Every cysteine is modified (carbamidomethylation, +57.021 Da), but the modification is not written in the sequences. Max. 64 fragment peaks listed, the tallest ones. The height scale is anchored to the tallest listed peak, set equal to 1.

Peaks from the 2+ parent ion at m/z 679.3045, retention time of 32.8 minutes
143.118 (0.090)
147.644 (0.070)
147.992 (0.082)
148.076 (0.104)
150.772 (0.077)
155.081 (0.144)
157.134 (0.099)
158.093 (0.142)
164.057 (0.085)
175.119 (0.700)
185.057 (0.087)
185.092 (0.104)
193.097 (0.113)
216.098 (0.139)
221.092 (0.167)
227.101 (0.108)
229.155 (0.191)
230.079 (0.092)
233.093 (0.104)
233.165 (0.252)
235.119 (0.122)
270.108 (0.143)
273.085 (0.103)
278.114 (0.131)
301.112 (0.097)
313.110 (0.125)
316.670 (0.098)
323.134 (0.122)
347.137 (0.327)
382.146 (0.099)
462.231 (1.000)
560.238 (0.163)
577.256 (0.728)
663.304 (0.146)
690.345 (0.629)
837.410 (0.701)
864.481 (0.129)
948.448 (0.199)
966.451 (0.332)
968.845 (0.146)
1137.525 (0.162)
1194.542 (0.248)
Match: YGGNEFIDASER (prob. 99%)
Modifications: none
Chemical formula: C58H84N16O22
Monoisotopic mass: 1356.5946 Da
Explained intensity: 60%
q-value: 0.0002
Protein: Serine hydroxymethyltransferase (MMYC01_202659, A0A175WE49)
Taxon: Madurella mycetomatis
Neutral mass: 1356.594 Da
Specificity: one end was not made by the enzyme
Annotation:
158.09,y1-NH3
175.12,y1
193.10,a2
221.09,b2
278.11,b3
301.11,int(GNE)
462.23,y4
577.26,y5
690.35,y6
837.41,y7
948.45,y8-H2O
966.45,y8
1137.53,y10
1194.54,y11

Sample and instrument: The specimen is from Madurella mycetomatis. Conditions of this sample: strain: MM55; material: mycelia; treatment: iron limitation; time: 7 days; medium: iron-deplete yeast nitrogen base with glucose and glutamine, pH 6.5; extract: SDS lysate, FASP tryptic digest. The peptides come from proteins digested with trypsin. The mass spectrometer used was Q Exactive, with HCD as the fragmentation method.